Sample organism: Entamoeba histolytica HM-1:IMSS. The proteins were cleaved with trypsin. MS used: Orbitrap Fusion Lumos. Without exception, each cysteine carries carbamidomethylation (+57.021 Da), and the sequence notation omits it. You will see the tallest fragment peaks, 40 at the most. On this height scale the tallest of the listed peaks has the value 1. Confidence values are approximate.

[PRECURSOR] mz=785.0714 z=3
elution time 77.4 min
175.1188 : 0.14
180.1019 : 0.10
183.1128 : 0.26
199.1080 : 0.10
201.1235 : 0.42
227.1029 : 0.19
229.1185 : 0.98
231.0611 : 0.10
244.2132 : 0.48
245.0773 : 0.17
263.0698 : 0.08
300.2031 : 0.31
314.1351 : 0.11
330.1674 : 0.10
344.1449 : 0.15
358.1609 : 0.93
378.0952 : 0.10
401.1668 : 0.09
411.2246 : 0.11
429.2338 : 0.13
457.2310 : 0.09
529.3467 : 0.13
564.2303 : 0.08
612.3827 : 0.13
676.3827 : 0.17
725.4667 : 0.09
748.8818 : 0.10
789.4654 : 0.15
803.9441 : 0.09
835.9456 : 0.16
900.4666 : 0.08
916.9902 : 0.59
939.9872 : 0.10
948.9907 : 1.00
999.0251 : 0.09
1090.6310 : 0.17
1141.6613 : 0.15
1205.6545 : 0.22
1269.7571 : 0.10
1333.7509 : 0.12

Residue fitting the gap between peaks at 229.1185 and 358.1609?
Gap: 129.0424 | Match: glutamate (E) | Residue mass: 129.0426

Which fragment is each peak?
y(1) 175.1188, internal PE-28 199.1080, a(2) 201.1235, internal PE 227.1029, b(2) 229.1185, internal DE 245.0773, internal PES 314.1351, a(3) 330.1674, internal DEV 344.1449, b(3) 358.1609, internal PESS 401.1668, a(4) 429.2338, b(4) 457.2310, y(4) 529.3467, internal PESSY 564.2303, y(5)-64 612.3827, y(5) 676.3827, y(6)-64 725.4667, y(6) 789.4654, y(14)-64^2+ 803.9441, y(14)^2+ 835.9456, y(15)^2+ 900.4666, y(16)-64^2+ 916.9902, y(16)-18^2+ 939.9872, y(16)^2+ 948.9907, y(9) 1090.6310, y(10)-64 1141.6613, y(10) 1205.6545, y(11)-64 1269.7571, y(11) 1333.7509

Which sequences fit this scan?
- LDEVPESSYKDSTLIM[Oxidation]QLLR, confident

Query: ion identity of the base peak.
Identity of m/z 948.9907: y(16)^2+ - the last 16 residues (PESSYKDSTLIMQLLR), charge 2+.